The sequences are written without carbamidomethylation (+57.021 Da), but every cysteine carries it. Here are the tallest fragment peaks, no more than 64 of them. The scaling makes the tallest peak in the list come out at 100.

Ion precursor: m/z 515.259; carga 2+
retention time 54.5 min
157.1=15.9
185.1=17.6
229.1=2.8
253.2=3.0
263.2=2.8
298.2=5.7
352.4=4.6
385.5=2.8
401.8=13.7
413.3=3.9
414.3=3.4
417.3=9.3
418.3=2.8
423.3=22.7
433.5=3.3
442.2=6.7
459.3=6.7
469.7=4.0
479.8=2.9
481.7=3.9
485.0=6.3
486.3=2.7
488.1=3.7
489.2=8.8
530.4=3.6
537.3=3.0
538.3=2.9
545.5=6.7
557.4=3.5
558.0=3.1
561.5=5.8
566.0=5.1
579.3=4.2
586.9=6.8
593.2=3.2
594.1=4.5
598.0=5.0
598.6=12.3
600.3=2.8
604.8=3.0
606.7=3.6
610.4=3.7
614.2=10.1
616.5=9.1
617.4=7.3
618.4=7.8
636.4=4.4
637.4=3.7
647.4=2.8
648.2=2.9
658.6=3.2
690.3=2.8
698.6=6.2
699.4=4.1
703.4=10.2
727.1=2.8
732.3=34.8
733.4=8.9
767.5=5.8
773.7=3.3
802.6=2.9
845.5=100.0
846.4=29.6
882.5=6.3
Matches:
1. AILDKPEDE (confidence 99%)
Modified residues: none | Formula: C44H72N10O18 | Share of listed intensity explained: 52% | Bond coverage: 6 of 8 | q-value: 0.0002 | Neutral mass: 1028.503 Da | Residues the ladder does not order: A1-I2, P6-E7
Matched peaks: 263.2 y2+ +DE | 489.2 y4+ +PE | 732.3 y6+ +DK | 845.5 y7+ +L | 423.3 y7++ | 185.1 b2+ +AI | 298.2 b3+ +L | 413.3 b4+ +D | 767.5 b7+ +KPE | 882.5 b8+ +D | 600.3 y5-NH3+ | 157.1 a2+ | 733.4 y6+ iso1 | 846.4 y7+ iso1

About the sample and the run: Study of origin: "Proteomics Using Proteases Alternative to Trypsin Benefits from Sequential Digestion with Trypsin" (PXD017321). The specimen is from Schizosaccharomyces pombe OY26. Conditions of this sample: strain: oy26; material: whole cell lysate; extract: in-gel digest with GluC. The digesting enzyme was Glu-C. The instrument was LTQ Orbitrap Elite, and the fragmentation method was CID. Fragment masses are of low resolution, good to about 0.5 m/z.